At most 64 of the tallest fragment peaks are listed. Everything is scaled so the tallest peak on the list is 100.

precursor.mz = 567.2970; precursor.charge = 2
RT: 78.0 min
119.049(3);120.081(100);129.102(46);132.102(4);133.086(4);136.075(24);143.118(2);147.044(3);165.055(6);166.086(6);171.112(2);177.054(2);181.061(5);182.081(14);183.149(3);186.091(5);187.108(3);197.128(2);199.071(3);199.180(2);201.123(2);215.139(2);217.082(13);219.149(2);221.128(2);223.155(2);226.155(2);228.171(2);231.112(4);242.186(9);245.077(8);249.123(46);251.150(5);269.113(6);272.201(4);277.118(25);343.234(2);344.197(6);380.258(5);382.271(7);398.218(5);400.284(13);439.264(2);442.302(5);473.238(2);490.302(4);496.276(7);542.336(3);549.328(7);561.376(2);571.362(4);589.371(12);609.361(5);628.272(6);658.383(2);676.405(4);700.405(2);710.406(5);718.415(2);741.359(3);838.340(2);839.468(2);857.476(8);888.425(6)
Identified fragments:
Imm-F: 120.081
a2: 249.123
b2: 277.118
Imm-Y: 136.075
y1: 182.081
int LK: 242.186
y7: 857.476
y4: 496.276
y2: 269.113
y5: 609.361
y6: 710.406
int TLKV: 442.302
int FTLK: 490.302
int VS: 187.108
int TLK: 343.234
int KV: 228.171
int TL: 215.139
int TL-H2O: 197.128
y7-H2O: 839.468
Suggested sequence: FEFTLKVSY, firm
Modifications: none; Chemical formula: C56H80N10O15; Mass error: -0.9 ppm; Share of listed intensity explained: 54%; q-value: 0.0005; Precursor neutral mass: 1132.579 Da; Order not shown by the fragments: F1-E2, K6-V7

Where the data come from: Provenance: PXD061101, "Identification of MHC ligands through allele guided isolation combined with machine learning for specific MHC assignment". This one is from Homo sapiens. W6/32 immunoprecipitation of MHC class I from CHAPS lysates, TFA elution, split onto C18 Sep-Pak with 5/20/35/50% ACN or sequential elution, C18 desalting; nanoLC (EASY-nLC 1200, C18-AQ, 44 min) on Orbitrap Exploris 480 / Q Exactive, DDA. Proteolytic digestion was not part of the sample preparation. Fragmentation | HCD.